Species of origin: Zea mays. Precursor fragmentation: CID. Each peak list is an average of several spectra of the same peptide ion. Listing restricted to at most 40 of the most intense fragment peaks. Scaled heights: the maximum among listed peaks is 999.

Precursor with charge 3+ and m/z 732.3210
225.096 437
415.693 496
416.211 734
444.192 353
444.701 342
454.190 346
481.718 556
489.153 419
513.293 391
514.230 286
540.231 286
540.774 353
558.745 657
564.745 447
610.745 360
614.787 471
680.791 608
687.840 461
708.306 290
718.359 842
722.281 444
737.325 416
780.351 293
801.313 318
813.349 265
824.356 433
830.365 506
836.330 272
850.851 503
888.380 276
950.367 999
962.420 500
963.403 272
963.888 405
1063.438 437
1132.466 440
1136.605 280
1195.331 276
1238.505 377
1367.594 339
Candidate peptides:
#1 SHSFANSVGASSLNNEDEDSK [90%]
Modifications: none
Matched intensity: 43%
Cleavages seen: 7 of 20
Fragment ions: 225.096 = b2, 415.693 = b8^2, 444.192 = b9^2, 444.701 = b9^2 isotope, 514.230 = b11-H2O^2, 610.745 = y11-NH3^2, 614.787 = b13-NH3^2, 722.281 = y6, 737.325 = b15^2, 813.349 = b8-NH3, 824.356 = y16-H2O^2, 830.365 = b8, 836.330 = y7, 850.851 = b17-NH3^2, 950.367 = y8, 1063.438 = y9, 1132.466 = b12